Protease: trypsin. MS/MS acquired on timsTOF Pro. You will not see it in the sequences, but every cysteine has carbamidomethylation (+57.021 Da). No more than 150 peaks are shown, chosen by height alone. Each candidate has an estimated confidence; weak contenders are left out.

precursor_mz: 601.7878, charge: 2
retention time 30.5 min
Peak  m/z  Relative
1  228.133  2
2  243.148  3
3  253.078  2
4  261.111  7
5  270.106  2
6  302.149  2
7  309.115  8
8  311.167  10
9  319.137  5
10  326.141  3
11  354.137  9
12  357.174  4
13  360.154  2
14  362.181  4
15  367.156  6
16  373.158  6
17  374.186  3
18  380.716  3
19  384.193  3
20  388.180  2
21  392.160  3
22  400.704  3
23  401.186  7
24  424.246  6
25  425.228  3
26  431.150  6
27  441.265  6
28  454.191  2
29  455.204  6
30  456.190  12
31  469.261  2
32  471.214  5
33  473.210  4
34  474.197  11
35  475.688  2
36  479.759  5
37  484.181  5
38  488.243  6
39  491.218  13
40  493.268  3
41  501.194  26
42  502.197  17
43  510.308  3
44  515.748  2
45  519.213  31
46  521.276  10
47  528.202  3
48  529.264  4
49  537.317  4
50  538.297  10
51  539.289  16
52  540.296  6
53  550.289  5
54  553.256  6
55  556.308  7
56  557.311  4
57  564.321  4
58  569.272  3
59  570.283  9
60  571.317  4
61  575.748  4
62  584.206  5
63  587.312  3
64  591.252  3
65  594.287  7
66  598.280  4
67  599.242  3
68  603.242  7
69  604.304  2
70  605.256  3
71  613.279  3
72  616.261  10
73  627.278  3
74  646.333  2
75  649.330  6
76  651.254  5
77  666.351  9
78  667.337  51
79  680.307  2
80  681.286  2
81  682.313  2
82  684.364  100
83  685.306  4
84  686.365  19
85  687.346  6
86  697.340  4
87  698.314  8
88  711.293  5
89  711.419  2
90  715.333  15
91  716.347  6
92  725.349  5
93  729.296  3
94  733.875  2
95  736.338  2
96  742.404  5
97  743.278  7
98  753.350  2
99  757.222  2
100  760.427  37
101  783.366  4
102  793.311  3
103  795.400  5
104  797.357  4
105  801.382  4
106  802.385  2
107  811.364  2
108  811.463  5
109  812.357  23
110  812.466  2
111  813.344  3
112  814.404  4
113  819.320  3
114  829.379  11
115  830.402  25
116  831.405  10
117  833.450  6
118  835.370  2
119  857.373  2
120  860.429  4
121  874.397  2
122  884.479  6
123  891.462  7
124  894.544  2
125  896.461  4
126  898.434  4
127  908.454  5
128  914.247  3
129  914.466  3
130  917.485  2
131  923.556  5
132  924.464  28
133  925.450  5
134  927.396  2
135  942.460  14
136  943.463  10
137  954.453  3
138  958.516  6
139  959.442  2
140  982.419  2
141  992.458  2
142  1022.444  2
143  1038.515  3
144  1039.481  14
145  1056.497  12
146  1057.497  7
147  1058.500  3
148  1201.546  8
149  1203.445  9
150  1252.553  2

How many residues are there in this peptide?
Residue count: 11.

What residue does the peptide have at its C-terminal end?
The residue is glutamine (Q).

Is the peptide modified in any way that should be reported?
Nope.

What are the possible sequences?
EAGNFPVNLNQ - 99%

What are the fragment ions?
int(NL) at 228.133, int(PVN) at 311.167, int(GNF) at 319.137, b4-H2O at 354.137, y3-NH3 at 357.174, y4-NH3 at 471.214, y4 at 488.243, a5 at 491.218, b5 at 519.213, int(PVNLN) at 538.297, y5-NH3 at 570.283, y5 at 587.312, b6-NH3 at 599.242, b6 at 616.261, y6-NH3 at 667.337, y6 at 684.364, b7-NH3 at 698.314, b7 at 715.333, a8 at 801.382, a8 iso1 at 802.385, b8-H2O at 811.364, b8-NH3 at 812.357, y7-NH3 at 814.404, b8 at 829.379, a9 at 914.466, b9-H2O at 924.464, b9-NH3 at 925.450, b9 at 942.460, b9 iso1 at 943.463, b10-NH3 at 1039.481, b10 at 1056.497, b10 iso1 at 1057.497, b10 iso2 at 1058.500

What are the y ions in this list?
y4, y5 and y6.

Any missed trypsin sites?
It has none.